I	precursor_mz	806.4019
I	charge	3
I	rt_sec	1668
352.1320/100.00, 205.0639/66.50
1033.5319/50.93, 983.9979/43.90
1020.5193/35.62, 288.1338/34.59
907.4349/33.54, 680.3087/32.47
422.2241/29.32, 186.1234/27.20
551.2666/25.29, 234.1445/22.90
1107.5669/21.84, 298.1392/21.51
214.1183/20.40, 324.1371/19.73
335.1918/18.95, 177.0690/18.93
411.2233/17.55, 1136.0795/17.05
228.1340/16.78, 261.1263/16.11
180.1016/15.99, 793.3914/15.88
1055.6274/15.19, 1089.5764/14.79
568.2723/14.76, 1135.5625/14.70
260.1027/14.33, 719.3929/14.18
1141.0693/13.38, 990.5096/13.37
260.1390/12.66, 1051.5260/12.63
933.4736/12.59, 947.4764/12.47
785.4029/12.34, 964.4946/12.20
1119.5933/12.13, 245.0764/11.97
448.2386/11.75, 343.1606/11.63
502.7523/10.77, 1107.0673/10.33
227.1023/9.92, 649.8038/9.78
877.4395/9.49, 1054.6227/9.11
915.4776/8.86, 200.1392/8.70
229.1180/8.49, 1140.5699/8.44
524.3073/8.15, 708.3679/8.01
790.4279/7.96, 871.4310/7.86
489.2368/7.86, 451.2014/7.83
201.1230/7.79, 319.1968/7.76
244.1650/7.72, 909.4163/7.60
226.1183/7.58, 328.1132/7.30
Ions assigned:
| m/z | ion |
|---|---|
| 234.14 | y2 +SK |
| 335.19 | y3 +T |
| 422.22 | y4 +S |
| 551.27 | y5 +E |
| 680.31 | y6 +E |
| 793.39 | y7 +I |
| 907.43 | y8 +N |
| 1020.52 | y9 +L |
| 1119.59 | y10 +V |
| 933.47 | y16^2 |
| 984.00 | y17^2 +T |
| 1033.53 | y18^2 +V |
| 1107.07 | y19^2 +F |
| 205.06 | b2 +M[Oxidation]G |
| 352.13 | b3 +F |
| 451.20 | b4 +V |
| 502.75 | b9^2 |
| 568.27 | b10^2 +M |
| 649.80 | b11^2 +Y |
| 288.13 | b3-CH4SO |
| 177.07 | a2 |
| 324.14 | a3 |
| 200.14 | int. LN-CO |
| 201.12 | int. VT |
| 226.12 | int. PQ |
| 228.13 | int. LN |
| 1107.57 | y19^2 13C |
Proposed peptide: M[Oxidation]GFVTARPQMYVLNIEESTSK, confident, 99%
PTMs: oxidation on M1; Calculated monoisotopic mass: 2416.1767 Da; Precursor error: +3.0 ppm; Intensity explained: 60%; Cleavages seen: 15 of 20; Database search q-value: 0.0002; Source protein: GTP-dependent nucleic acid-binding protein EngD (COPRO5265_1291, B5Y9Z6); Location: 177-197; Protein's organism: Coprothermobacter proteolyticus; Observed mass: 2416.184 Da

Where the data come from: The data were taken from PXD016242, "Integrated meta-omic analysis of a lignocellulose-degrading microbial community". Conditions of this sample: organism: SEM1b microbial consortium (Ruminiclostridium thermocellum, Coprothermobacter proteolyticus, Methanothermobacter thermautotrophicus and others); material: cells from culture; medium: spruce cellulose medium; time: 18 h. Proteins were cut into peptides with trypsin. MS/MS on Q Exactive, fragmentation by HCD.